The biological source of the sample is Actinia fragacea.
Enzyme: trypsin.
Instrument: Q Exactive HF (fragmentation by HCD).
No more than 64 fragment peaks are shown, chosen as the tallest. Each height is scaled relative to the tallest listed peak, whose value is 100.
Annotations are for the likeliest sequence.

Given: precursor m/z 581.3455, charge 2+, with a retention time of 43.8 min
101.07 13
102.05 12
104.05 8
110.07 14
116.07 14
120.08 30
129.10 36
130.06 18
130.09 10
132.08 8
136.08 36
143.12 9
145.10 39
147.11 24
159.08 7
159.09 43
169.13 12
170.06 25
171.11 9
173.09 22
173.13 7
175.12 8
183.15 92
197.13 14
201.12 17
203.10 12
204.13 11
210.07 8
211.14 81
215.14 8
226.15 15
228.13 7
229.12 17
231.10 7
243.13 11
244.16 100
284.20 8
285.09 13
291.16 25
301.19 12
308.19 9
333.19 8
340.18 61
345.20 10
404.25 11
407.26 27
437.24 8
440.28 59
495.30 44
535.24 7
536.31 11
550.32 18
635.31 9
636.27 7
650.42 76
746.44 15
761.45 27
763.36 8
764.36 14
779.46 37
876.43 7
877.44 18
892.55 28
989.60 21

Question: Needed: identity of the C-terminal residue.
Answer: The residue is lysine (K).

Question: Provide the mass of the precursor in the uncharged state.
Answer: The m/z less the proton mass (1.00728), all multiplied by 2, is 1160.676 Da.

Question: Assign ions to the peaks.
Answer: 147.11 is y1 +K; 244.16 is y2 +P; 440.28 is y4 +PV; 650.42 is y6 +PI; 779.46 is y7 +E; 892.55 is y8 +L; 989.60 is y9 +P; 495.30 is y9++; 173.09 is b2 +TA; 129.10 is y1-H2O; 130.09 is y1-NH3; 226.15 is y2-H2O; 761.45 is y7-H2O; 145.10 is a2; 308.19 is int PIP; 340.18 is int PLE; 407.26 is int PIPV; 437.24 is int PLEP; 550.32 is int PLEPI; 102.05 is imm. E

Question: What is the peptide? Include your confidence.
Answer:
1. TAPLEPIPVPK - 99%